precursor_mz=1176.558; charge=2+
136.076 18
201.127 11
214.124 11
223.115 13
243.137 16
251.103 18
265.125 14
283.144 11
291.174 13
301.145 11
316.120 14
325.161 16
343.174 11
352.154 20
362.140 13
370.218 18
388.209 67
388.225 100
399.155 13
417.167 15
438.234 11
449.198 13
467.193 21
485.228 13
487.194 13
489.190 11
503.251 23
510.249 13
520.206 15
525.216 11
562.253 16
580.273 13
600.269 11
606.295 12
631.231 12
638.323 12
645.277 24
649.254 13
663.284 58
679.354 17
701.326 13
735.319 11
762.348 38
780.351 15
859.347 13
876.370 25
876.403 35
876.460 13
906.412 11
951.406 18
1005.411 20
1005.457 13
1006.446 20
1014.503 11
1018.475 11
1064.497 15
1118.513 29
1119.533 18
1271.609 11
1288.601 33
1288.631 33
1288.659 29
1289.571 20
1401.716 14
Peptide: ISYTDAEGNLGLLENVC(+57.02)DPSGK
Est. probability: 99%
PTMs: carbamidomethylation on C17
Formula: C99H158N26O38S
Monoisotopic mass: 2351.0951 Da
Matched intensity: 50%
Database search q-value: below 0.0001
Protein: WD repeat and HMG-box DNA-binding protein 1 (WDHD1, O75717)
Location: 288-309
Species: Homo sapiens
Order not shown by the fragments: I1-S2, Y3-D5, A6-E7, G8-N9, G11-L12, S20-K22
Fragment matches: 136.076 = imm. Y, 201.127 = b(2), 243.137 = int LE, 251.103 = int SY, 291.174 = y(3), 352.154 = int SYT, 370.218 = y(4)-H2O, 388.225 = y(4), 417.167 = int TDAE, 485.228 = y(5)-H2O, 503.251 = y(5), 562.253 = b(5)-H2O, 580.273 = b(5), 645.277 = y(6)-H2O, 663.284 = y(6), 762.348 = y(7), 780.351 = b(7), 859.347 = y(8)-NH3, 876.403 = y(8), 951.406 = b(9), 1005.411 = y(9), 1064.497 = b(10), 1118.513 = y(10), 1271.609 = y(12)-NH3, 1288.631 = y(12), 1401.716 = y(13)

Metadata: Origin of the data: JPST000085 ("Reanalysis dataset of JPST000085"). The sample was obtained from Homo sapiens. Sample conditions: strain: 585A1 induced pluripotent stem cell line; material: cells. Cleaved with trypsin. Acquisition instrument: TripleTOF 5600.